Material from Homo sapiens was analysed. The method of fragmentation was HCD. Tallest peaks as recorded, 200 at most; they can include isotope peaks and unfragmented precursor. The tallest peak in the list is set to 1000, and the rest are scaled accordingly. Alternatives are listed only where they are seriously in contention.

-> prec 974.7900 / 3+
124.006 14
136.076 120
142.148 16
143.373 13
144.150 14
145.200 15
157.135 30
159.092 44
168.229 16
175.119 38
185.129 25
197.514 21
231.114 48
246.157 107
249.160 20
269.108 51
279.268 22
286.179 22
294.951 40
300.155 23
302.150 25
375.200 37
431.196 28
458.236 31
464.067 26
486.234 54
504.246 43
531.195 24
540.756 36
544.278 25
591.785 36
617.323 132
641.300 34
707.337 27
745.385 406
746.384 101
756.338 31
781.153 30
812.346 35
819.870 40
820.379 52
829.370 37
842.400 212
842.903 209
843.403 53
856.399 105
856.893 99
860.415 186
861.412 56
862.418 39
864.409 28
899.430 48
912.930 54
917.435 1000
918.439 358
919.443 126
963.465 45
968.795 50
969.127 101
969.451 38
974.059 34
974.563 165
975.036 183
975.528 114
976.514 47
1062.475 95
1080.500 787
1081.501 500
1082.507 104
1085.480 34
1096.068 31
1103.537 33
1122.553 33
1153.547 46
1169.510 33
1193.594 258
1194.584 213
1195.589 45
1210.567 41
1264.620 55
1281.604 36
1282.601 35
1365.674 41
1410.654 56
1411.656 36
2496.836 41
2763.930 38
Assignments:
ion	m/z
y1 +R	175.12
y2 +A	246.16
y3 +E	375.20
y4 +E	504.25
y5 +L	617.32
y7 +GA	745.39
y8 +D	860.42
y9 +G	917.44
y10 +Y	1080.50
y10^2	540.76
y11 +L	1193.59
y12 +A	1264.62
y13 +T	1365.67
b2 +LA	185.13
b3 +D	300.16
b4 +W	486.23
b11	1210.57
b12 +A	1281.60
b12^2	641.30
b13 +E	1410.65
b22^2	1153.55
y8-H2O	842.40
y9-H2O	899.43
y10-H2O	1062.48
y21-NH3^2	1085.48
b16-H2O^2	856.40
b17-H2O^2	912.93
a2	157.14
precursor-H2O^3	968.80
precursor-NH3^3	969.13
internal-TAL	286.18
imm. Y	136.08
imm. W	159.09
y7 M+1	746.38
y8-H2O M+1	843.40
b16-H2O^2 M+1	856.89
y8 M+1	861.41
y8 M+2	862.42
y9 M+1	918.44
y9 M+2	919.44
y10 M+1	1081.50
y10 M+2	1082.51
b12 M+1	1282.60
b13 M+1	1411.66
Best candidate: LADWIHSSGGWAEFTALYGDGALEEAR
Assignment confidence: fairly confident
Elemental formula: C132H188N34O42
Monoisotopic mass: 2921.3620 Da
Precursor mass error: -4.7 ppm
Explained intensity: 74%
Cleavages seen: 18 of 26
Order not fixed by the main ion series: L1-A2, I5-W11, G21-A22